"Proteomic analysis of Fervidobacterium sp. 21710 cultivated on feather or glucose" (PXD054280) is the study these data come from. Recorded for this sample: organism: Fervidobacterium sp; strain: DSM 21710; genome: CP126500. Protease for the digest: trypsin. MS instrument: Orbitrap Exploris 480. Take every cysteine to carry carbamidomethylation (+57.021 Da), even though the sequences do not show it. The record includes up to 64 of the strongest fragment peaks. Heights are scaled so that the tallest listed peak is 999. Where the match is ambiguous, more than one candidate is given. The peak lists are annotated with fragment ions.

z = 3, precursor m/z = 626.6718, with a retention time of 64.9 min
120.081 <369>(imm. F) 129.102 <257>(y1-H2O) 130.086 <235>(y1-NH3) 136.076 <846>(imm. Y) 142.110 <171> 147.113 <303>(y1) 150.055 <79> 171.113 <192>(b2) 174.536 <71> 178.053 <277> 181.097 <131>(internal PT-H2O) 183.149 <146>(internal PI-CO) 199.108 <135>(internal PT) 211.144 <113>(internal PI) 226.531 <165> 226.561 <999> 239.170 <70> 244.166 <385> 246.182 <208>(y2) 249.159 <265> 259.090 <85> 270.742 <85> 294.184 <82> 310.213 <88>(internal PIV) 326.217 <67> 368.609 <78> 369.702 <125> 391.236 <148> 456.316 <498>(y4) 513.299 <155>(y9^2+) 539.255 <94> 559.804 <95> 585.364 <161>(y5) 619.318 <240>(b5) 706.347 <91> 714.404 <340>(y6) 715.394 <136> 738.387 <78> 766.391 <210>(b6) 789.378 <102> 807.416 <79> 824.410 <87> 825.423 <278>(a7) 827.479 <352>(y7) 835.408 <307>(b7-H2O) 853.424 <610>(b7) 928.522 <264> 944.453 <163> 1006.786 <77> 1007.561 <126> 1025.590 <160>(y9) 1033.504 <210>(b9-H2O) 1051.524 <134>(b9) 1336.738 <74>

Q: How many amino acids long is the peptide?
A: Length: 16 residues.

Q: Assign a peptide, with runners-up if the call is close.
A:
- IGRYEFSPTLEEPIVK, 99%

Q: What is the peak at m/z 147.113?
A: m/z 147.113: y1, the last residue (K), charge 1+.

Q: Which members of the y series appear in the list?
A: y1, y2, y4, y5, y6, y7 and y9.

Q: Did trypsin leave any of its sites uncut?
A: The peptide has 1, after R3.